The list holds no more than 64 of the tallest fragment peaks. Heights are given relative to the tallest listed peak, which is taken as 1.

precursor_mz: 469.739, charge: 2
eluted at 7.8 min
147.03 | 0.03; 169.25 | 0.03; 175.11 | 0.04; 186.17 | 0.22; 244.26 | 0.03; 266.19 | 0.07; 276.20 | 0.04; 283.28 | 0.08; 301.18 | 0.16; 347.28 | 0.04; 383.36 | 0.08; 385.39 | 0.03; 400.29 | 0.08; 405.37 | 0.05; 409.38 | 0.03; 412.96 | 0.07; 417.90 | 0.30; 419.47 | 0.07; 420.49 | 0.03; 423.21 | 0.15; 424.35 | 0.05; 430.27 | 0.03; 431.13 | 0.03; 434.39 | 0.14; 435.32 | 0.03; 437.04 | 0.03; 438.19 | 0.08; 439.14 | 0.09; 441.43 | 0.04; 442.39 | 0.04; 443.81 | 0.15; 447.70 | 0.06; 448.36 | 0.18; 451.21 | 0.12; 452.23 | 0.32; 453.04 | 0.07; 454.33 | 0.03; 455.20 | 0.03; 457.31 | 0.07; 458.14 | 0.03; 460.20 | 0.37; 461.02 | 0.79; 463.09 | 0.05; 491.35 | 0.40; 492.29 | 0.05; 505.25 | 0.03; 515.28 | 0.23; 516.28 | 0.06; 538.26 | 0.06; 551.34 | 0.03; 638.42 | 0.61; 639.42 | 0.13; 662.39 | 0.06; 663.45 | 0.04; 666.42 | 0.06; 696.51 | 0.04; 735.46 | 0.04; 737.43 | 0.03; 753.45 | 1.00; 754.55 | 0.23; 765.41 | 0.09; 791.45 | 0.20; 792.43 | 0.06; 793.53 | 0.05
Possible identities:
1) GKDFGSATR	confident
Modified residues: none
Chemical formula: C39H63N13O14
Calculated mass: 937.4617 Da
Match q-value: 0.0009
Neutral mass: 937.463 Da
Order not shown by the fragments: G1-K2
Fragment annotation:
ion	m/z
y1	175.11
y2	276.20
y3	347.28
y4	434.39
y5	491.35
y6	638.42
y7	753.45
b2	186.17
b3	301.18
b4	448.36
b5	505.25
y7-H2O	735.46
b2-NH3	169.25
b3-H2O	283.28
b4-H2O	430.27
parent-H2O++	461.02
y4 isotope	435.32
y5 isotope	492.29
y6 isotope	639.42
y7 isotope	754.55

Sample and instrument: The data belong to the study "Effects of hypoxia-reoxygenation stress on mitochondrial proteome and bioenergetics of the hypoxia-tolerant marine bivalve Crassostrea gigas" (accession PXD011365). The biological source of the sample is Magallana gigas. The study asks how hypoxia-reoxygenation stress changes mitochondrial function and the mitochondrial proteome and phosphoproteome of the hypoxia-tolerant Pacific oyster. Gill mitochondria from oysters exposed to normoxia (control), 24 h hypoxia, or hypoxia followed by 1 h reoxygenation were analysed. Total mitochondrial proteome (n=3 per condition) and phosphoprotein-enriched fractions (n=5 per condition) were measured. Experimental condition: material: gill mitochondria. For digestion, trypsin was used. Fragmentation = CID. The fragment scans are low resolution (about ±0.5 m/z).